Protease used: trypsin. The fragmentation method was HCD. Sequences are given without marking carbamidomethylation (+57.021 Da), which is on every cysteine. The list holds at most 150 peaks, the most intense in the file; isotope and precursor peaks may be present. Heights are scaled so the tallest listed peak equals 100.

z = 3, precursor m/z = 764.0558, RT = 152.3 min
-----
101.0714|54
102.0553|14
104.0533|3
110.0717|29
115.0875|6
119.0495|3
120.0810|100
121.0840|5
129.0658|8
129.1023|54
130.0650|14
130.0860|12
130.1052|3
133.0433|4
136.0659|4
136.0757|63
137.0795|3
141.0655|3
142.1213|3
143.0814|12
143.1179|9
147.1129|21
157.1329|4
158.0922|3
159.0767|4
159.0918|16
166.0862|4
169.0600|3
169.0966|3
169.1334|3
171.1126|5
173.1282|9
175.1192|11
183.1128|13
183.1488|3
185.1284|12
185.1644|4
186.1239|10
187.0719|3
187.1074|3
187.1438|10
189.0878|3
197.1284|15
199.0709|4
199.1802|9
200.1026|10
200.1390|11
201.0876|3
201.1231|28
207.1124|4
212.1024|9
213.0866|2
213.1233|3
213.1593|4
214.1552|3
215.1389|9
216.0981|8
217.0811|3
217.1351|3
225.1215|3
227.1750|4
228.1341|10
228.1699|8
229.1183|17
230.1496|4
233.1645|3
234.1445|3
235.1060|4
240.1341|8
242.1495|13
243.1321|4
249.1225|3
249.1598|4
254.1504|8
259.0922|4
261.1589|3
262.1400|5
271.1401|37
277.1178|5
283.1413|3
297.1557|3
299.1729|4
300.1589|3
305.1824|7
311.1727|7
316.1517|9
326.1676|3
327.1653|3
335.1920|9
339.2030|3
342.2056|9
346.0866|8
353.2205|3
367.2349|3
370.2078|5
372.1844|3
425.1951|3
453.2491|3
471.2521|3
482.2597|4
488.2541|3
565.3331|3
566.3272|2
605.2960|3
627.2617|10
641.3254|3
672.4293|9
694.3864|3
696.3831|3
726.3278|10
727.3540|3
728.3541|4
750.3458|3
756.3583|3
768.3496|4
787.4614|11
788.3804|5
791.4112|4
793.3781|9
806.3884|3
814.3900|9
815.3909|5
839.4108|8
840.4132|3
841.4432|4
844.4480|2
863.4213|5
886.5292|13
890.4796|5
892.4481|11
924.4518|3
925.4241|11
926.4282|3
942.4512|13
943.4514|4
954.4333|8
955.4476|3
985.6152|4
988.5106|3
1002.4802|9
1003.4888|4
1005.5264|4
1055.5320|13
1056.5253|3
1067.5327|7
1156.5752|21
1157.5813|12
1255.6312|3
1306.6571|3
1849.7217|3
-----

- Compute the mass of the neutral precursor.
  2289.146 Da = 3 × (m/z − 1.00728).

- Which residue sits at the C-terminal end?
  Lysine, i.e. K.

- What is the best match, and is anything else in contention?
  * QLESFYIQTLLDIVSDYDK (confidence 0.99)

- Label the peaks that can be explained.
  - a1, 101.0714
- immonium E, 102.0553
- immonium F, 120.0810
- immonium F M+1, 121.0840
- y1-18, 129.1023
- y1-17, 130.0860
- y1-18 M+1, 130.1052
- immonium Y, 136.0757
- immonium Y M+1, 137.0795
- y1, 147.1129
- a2, 214.1552
- b2-17, 225.1215
- b2, 242.1495
- y2, 262.1400
- y3, 425.1951
- b5, 605.2960
- y5, 627.2617
- y11(2+), 641.3254
- y6, 726.3278
- b6-18, 750.3458
- b6, 768.3496
- y7, 839.4108
- y7 M+1, 840.4132
- b7-18, 863.4213
- y8, 954.4333
- y9, 1067.5327

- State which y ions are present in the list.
  y1, y2, y3, y5, y6, y7, y8, y9 and y11.

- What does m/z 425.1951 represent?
  At m/z 425.1951: y3, corresponding to the last 3 residues (YDK), charge 1+.

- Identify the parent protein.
  Beta-hexosaminidase subunit alpha (Hexa, P29416, Mus musculus), residues 349 to 367.

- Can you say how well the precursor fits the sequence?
  The deviation from the calculated m/z of 764.0545 is +1.7 ppm.